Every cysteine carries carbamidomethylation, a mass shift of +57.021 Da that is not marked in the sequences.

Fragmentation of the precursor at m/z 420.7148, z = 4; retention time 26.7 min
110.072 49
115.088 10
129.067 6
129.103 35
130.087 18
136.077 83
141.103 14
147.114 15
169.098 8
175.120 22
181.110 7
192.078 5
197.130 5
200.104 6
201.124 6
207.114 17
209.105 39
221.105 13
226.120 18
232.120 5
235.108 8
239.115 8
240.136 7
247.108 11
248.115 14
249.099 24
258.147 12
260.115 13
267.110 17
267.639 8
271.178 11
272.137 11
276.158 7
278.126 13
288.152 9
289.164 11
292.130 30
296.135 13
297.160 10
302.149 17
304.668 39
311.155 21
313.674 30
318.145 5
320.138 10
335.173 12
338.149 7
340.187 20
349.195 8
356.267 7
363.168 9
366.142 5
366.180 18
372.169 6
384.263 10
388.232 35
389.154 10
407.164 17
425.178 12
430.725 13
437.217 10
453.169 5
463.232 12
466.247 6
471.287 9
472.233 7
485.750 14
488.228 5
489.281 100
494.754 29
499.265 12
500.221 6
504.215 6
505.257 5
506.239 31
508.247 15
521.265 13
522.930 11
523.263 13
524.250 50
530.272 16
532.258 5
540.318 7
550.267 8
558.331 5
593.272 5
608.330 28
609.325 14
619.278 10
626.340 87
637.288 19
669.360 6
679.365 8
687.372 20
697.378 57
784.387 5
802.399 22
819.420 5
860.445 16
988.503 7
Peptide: VQ[Deamidated]HASPAGAYAHTVNR 0.99
Modifications: deamidation on Q2
Theoretical neutral mass: 1678.8176 Da
Precursor error: +7.4 ppm
Intensity explained: 68%
Backbone bonds with an ion: 13 of 15
Protein: Alkaline phosphatase, germ cell type (ALPG, P10696)
Organism: Homo sapiens
Measured neutral mass: 1678.830 Da
Residues the ladder does not order: V1-H3
Matched peaks: 489.281 is y4 | 626.340 is y5 | 136.077 is immonium Y | 697.378 is y6 | 524.250 is b5 | 110.072 is immonium H | 209.105 is HA internal | 304.668 is y5-H2O(2+) | 388.232 is y3 | 506.239 is b5-H2O | 313.674 is y5(2+) | 292.130 is GAY internal | 494.754 is y9(2+) | 608.330 is y5-H2O | 175.120 is y1 | 311.155 is b6(2+) | 340.187 is y6-H2O(2+) | 226.120 is PAG internal | 366.180 is b3 | 302.149 is b6-H2O(2+) | 207.114 is AY-CO internal | 267.110 is Q[Deamidated]H internal | 860.445 is y7 | 530.272 is y10(2+) | 485.750 is y9-H2O(2+) | 141.103 is PA-CO internal | 430.725 is y7(2+) | 278.126 is HAS-H2O internal | 521.265 is y10-H2O(2+) | 221.105 is HT-H2O internal | 296.135 is HAS internal | 425.178 is Q[Deamidated]HAS internal | 289.164 is y2 | 272.137 is y2-NH3 | 297.160 is PAGA internal | 437.217 is b4 | 363.168 is AGAY internal | 239.115 is HT internal | 349.195 is y6(2+) | 679.365 is y6-H2O | 169.098 is PA internal | 235.108 is AY internal | 338.149 is Q[Deamidated]HA internal | 181.110 is HA-CO internal | 988.503 is y9 | 201.124 is a2 | 129.067 is AG internal | 372.169 is YAH internal | 200.104 is AGA internal | 466.247 is y8(2+)

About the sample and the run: This sample is of Homo sapiens origin. Proteins were cut into peptides with trypsin. Precursor fragmentation: HCD.